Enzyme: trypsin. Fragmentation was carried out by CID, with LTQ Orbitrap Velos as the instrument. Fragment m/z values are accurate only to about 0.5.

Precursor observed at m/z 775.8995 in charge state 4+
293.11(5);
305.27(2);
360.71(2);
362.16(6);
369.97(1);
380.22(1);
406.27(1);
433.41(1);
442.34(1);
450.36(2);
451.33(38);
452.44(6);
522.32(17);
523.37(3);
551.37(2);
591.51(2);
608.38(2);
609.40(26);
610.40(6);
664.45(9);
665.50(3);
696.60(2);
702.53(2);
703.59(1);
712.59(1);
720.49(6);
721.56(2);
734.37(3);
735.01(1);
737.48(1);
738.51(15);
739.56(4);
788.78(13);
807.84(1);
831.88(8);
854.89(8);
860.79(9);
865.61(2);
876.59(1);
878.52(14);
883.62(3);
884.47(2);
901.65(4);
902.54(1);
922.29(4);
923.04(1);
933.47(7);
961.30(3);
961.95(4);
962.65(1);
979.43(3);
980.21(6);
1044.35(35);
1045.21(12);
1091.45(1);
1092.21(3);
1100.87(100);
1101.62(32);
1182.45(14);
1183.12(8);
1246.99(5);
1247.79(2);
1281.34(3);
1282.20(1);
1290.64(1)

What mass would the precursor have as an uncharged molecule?
3099.569 Da, calculated as (m/z − 1.00728) × 4.

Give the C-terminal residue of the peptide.
Lysine, i.e. K.

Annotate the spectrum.
451.33 y1, 522.32 y2, 609.40 y3, 738.51 y4, 901.65 y5, 551.37 b2, 664.45 b3, 979.43 b14++, 1044.35 b15++, 1100.87 b16++, 1182.45 b17++, 591.51 y3-H2O, 720.49 y4-H2O, 1281.34 b19-H2O++, 610.40 y3 isotope, 665.50 b3 isotope, 721.56 y4-H2O isotope, 739.56 y4 isotope, 902.54 y5 isotope

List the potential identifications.
[iTRAQ8plex]-FVIPDFM[Oxidation]SFTSHIDELYESAK[iTRAQ8plex]
How sure: secure, 99%
Not ruled out: none

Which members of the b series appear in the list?
b2, b3, b14, b15, b16 and b17.